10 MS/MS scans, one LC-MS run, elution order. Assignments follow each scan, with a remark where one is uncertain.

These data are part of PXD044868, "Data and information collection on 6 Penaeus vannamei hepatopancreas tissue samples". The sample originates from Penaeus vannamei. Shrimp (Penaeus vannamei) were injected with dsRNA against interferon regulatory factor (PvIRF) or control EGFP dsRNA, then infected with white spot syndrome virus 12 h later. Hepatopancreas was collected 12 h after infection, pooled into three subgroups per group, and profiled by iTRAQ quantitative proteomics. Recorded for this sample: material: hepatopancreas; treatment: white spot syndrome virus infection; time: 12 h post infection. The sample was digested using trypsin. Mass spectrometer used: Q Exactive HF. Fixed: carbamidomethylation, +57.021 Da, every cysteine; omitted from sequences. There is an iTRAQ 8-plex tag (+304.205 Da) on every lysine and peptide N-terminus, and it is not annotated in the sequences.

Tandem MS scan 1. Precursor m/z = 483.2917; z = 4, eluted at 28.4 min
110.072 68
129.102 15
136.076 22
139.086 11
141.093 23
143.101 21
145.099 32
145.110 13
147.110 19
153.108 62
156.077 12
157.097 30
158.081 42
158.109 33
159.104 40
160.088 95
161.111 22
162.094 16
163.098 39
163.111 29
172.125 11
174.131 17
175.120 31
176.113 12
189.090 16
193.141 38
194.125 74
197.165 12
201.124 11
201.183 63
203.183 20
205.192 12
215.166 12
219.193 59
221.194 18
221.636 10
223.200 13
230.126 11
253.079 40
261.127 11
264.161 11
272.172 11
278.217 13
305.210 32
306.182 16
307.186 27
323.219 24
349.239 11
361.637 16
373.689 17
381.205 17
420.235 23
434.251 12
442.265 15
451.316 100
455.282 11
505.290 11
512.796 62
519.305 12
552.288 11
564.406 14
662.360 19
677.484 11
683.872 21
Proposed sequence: GDKDLNDLK (prob. 0.90)
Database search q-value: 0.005
Neutral mass: 1929.138 Da
Stretches of unproven order: G1-K3, L5-D7
Ions assigned:
451.316  y1
564.406  y2
455.282  b3(2+)
512.796  b4(2+)
683.872  b7(2+)
305.210  cleaved tag

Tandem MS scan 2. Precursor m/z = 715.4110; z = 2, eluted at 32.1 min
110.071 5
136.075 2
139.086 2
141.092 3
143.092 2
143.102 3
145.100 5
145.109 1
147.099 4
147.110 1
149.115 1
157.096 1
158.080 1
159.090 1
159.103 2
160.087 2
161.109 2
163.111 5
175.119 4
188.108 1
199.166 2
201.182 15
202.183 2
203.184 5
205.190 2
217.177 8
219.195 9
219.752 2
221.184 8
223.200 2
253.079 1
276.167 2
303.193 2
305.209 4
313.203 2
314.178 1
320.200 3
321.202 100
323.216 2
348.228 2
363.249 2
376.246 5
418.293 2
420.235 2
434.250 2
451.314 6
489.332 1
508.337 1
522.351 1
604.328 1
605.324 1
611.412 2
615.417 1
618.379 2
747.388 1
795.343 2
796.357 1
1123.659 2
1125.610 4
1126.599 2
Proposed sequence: ALEMTEK (prob. 0.60); else LAEETMK (prob. 0.30)
The fragments do not clearly separate these candidates.
Neutral mass: 1428.807 Da
Ions assigned (best match):
451.314  y1
376.246  b1
489.332  b2
618.379  b3

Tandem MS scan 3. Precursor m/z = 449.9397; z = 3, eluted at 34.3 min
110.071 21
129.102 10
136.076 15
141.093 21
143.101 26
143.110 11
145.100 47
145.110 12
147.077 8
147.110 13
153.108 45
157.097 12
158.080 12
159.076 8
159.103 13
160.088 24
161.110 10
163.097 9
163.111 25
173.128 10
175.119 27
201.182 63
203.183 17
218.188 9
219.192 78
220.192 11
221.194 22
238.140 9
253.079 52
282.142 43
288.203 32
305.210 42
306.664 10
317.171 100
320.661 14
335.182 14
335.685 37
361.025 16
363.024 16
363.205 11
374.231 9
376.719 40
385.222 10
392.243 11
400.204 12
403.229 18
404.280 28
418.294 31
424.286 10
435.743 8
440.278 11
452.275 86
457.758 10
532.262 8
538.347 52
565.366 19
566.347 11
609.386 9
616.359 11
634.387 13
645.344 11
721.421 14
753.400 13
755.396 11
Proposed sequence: FLSSASK (prob. 0.90)
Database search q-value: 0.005
Neutral mass: 1346.797 Da
Stretches of unproven order: S6-K7
Ions assigned:
538.347  y2
609.386  y3
452.275  b1
565.366  b2
634.387  b3-H2O
721.421  b4-H2O
424.286  a1
305.210  cleaved tag

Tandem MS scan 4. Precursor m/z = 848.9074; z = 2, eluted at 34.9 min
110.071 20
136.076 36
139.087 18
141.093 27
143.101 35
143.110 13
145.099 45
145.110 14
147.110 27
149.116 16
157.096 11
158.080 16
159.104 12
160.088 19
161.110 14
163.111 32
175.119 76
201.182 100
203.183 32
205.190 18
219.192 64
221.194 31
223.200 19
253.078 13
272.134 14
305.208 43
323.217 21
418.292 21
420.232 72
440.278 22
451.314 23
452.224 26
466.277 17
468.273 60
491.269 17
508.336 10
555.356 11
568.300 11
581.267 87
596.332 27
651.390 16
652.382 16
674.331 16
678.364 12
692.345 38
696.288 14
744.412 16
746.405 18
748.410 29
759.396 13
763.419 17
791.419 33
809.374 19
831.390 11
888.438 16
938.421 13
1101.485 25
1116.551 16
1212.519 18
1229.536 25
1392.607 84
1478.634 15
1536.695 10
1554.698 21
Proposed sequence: YQYEIDEYNR (prob. 0.99)
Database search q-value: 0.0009
Neutral mass: 1695.800 Da
Stretches of unproven order: Y8-N9
Ions assigned:
175.119  y1
452.224  y3
581.267  y4
696.288  y5
809.374  y6
938.421  y7
1101.485  y8
1229.536  y9
468.273  b1
596.332  b2
759.396  b3
888.438  b4
1116.551  b6
272.134  y2-NH3
1212.519  y9-NH3
440.278  a1
136.076  imm Y

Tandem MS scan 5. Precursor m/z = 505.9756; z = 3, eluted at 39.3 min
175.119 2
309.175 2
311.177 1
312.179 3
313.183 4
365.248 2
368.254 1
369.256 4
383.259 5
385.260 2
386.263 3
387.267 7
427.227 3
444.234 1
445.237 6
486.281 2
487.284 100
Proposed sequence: RSEVPLELIR (prob. 0.60)
Neutral mass: 1514.905 Da
Ions assigned:
175.119  y1

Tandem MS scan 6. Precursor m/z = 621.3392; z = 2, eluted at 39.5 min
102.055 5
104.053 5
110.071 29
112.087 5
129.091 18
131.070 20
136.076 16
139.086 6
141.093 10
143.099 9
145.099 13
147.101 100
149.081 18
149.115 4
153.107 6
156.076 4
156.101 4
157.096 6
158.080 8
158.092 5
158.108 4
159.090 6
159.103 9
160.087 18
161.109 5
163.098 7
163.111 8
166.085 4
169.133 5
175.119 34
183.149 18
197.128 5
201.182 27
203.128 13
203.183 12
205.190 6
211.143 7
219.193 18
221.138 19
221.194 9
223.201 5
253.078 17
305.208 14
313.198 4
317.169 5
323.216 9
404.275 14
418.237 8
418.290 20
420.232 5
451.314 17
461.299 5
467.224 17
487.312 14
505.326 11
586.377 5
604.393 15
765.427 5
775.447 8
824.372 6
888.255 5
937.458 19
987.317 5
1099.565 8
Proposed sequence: LLEDYER (prob. 0.80)
Neutral mass: 1240.664 Da
Ions assigned:
175.119  y1
467.224  y3
824.372  y6
418.290  b1
775.447  b4
158.092  y1-NH3
102.055  imm E
112.087  imm R-NH3
136.076  imm Y

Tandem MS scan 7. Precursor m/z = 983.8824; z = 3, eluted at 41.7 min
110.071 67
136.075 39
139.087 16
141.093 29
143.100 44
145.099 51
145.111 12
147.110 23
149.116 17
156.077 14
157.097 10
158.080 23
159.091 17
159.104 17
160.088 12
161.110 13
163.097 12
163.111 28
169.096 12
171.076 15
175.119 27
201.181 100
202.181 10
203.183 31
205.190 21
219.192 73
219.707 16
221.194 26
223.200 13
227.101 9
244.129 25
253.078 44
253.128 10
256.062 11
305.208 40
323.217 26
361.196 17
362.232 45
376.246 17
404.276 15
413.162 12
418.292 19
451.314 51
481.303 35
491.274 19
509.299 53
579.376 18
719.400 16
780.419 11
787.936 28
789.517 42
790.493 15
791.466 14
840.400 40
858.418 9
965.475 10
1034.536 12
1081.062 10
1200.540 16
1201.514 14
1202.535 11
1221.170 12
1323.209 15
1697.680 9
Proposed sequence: GFPAIEDAENWHGKPLGAK (prob. 0.90)
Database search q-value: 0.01
Neutral mass: 2948.625 Da
Stretches of unproven order: P3-D7, A8-K14, P15-L16, G17-A18
Ions assigned:
451.314  y1
579.376  y3
789.517  y5
1221.170  y17(2+)
362.232  b1
509.299  b2
1034.536  b7
1081.062  b14(2+)
481.303  a2
110.071  imm H
159.091  imm W

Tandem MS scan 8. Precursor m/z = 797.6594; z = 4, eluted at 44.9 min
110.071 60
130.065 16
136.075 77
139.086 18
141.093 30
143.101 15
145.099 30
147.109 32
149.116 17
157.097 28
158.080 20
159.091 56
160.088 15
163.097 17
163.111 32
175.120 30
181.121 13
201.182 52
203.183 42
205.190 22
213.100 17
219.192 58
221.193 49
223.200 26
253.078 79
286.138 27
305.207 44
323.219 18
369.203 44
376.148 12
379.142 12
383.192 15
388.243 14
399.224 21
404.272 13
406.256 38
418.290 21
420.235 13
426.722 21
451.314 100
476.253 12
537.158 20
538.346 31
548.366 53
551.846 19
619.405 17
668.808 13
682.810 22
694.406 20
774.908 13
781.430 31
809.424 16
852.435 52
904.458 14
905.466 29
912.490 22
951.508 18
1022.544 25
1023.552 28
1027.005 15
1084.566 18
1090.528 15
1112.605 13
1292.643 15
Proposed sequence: TPYDAVALNENFDESDIRVDAPK (prob. 0.99)
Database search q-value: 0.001
Neutral mass: 3186.608 Da
Stretches of unproven order: P2-A5, N9-E10, N11-F12, D13-D16, I17-D20
Ions assigned:
451.314  y1
548.366  y2
619.405  y3
551.846  y7(2+)
774.908  y11(2+)
905.466  y13(2+)
1027.005  y15(2+)
406.256  b1
852.435  b5
951.508  b6
1022.544  b7
286.138  internal-DAV
376.148  internal-PYD
383.192  internal-VDAP
136.075  imm Y
1023.552  b7+i

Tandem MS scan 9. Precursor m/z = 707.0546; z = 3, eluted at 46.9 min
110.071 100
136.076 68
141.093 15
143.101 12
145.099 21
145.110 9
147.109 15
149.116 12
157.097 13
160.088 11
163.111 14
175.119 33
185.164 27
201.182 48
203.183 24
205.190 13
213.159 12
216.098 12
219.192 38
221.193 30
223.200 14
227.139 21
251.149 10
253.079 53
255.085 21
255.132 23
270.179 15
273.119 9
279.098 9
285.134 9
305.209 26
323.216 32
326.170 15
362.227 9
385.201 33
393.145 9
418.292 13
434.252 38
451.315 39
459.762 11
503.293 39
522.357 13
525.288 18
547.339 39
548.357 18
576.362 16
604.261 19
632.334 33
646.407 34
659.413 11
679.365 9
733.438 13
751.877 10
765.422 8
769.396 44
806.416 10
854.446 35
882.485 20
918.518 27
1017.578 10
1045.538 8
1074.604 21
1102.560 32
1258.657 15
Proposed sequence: ELVSQGVGYLHEGLSAR (prob. 0.99)
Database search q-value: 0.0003
Neutral mass: 2118.142 Da
Stretches of unproven order: G13-A16
Ions assigned:
175.119  y1
503.293  y5
632.334  y6
769.396  y7
385.201  y7(2+)
882.485  y8
1045.538  y9
1102.560  y10
1258.657  y12
434.252  b1
547.339  b2
646.407  b3
733.438  b4
918.518  b6
1017.578  b7
1074.604  b8
157.097  internal-GV
185.164  internal-LV-CO
213.159  internal-LV
216.098  internal-SQ
251.149  internal-LH
273.119  internal-SQG
110.071  imm H
136.076  imm Y

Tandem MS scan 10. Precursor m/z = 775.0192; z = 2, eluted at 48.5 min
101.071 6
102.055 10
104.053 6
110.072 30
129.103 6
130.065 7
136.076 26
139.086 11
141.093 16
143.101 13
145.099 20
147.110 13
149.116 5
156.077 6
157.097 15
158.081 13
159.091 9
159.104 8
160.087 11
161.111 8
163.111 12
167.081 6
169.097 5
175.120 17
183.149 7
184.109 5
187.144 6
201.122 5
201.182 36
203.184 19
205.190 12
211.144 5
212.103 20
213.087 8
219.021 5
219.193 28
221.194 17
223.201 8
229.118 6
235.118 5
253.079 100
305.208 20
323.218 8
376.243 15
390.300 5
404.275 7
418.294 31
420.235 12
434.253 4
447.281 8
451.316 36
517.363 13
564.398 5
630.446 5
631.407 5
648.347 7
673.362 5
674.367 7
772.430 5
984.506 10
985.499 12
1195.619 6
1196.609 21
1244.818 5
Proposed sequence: LVIAGNLIK (prob. 0.90)
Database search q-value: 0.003
Neutral mass: 1548.024 Da
Stretches of unproven order: A4-L7
Ions assigned:
451.316  y1
564.398  y2
418.294  b1
517.363  b2
630.446  b3
390.300  a1
305.208  cleaved tag